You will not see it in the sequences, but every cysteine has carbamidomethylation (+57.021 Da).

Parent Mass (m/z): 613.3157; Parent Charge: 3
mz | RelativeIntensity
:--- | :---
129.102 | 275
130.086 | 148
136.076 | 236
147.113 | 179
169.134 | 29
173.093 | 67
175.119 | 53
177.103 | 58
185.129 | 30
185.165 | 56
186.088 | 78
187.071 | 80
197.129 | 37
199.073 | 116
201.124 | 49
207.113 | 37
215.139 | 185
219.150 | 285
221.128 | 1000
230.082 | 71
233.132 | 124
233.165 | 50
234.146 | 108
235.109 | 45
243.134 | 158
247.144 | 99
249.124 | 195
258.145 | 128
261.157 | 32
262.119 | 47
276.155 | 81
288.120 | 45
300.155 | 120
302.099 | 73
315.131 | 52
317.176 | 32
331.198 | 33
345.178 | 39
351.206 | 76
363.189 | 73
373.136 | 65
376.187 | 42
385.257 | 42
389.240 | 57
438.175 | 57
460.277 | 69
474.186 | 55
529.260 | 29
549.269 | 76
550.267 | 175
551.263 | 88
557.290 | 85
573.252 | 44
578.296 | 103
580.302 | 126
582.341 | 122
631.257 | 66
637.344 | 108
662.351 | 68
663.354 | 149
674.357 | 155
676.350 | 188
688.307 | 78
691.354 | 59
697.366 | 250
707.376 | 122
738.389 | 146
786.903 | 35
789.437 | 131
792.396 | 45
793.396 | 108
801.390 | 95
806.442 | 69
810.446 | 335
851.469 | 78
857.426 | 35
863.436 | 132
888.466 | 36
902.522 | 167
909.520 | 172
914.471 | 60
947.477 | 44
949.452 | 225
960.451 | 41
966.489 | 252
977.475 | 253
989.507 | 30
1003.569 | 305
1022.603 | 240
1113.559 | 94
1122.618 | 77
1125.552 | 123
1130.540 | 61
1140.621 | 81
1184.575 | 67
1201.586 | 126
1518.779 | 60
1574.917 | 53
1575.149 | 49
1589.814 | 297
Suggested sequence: TFAYTNHTILSEALEK (firm, 99%)
PTMs: none
Elemental formula: C83H128N20O27
Matched intensity: 33%
Bond coverage: 11 of 15
Source protein: Alpha-1,4 glucan phosphorylase (glgP, A0A0B7H314)
Precursor neutral mass: 1836.925 Da
Order not fixed by the main ion series: T1-F2, Y4-N6, S11-E12
Annotation: 129.102 [y1-H2O], 130.086 [y1-NH3], 136.076 [Y immonium], 147.113 [y1], 221.128 [a2], 249.124 [b2], 258.145 [y2-H2O], 276.155 [y2], 288.120 [int. SEA], 389.240 [y3], 460.277 [y4], 676.350 [y6], 786.903 [y14-NH3++], 789.437 [y7], 902.522 [y8], 1003.569 [y9], 1122.618 [y10-H2O], 1140.621 [y10], 1518.779 [y13], 1589.814 [y14]

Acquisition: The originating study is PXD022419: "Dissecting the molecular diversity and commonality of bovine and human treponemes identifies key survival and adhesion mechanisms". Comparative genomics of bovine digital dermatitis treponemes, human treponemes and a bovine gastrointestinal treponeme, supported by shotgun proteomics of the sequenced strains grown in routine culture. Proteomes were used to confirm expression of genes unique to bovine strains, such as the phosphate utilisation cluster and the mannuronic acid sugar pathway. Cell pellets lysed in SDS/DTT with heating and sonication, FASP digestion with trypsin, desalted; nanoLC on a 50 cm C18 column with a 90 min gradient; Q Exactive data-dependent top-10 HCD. Recorded for this sample: organism: Treponema phagedenis; material: cell pellet. The proteins were cleaved with trypsin. Note that the instrument was Q Exactive.